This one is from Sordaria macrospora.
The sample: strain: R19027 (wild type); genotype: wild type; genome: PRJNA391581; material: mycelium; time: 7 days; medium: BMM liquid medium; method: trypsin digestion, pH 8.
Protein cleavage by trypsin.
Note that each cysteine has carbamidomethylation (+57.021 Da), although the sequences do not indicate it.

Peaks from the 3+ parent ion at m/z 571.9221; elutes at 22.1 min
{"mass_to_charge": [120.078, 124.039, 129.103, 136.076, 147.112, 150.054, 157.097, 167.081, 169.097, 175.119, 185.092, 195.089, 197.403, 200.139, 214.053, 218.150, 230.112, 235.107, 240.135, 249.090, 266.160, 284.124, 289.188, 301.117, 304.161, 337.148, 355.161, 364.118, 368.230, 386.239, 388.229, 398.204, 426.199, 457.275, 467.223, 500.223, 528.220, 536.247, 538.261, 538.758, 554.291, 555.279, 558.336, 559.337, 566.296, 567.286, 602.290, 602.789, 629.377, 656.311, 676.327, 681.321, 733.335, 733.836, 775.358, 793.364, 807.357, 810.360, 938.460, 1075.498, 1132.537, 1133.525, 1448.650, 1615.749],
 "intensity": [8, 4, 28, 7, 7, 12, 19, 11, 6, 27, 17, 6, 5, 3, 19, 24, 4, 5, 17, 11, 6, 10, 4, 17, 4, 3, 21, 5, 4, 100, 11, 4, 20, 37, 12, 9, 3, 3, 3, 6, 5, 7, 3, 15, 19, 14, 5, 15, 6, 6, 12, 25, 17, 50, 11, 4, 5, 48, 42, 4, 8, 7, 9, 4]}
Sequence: TM[+15.9949]DFAGHKEDVYER (0.99)
PTMs: oxidation on M2
Chemical formula: C73H108N20O26S
Calculated monoisotopic mass: 1712.7464 Da
Explained intensity: 31%
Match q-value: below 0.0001
Protein: Ketol-acid reductoisomerase, mitochondrial (SMACR_03111, A0A8S8ZUD5)
Position in protein: 55-68
Protein's organism: Sordaria macrospora
Stretches of unproven order: T1-M2
What each peak is: 120.078 = Imm-F, 136.076 = Imm-Y, 175.119 = y1, 185.092 = b2-CH4SO, 249.090 = b2, 304.161 = y2, 364.118 = b3, 467.223 = y3, 538.261 = y8++, 566.296 = y4, 602.290 = y10++, 681.321 = y5, 733.335 = y12++, 810.360 = y6, 938.460 = y7, 1132.537 = y9, 1448.650 = y12-NH3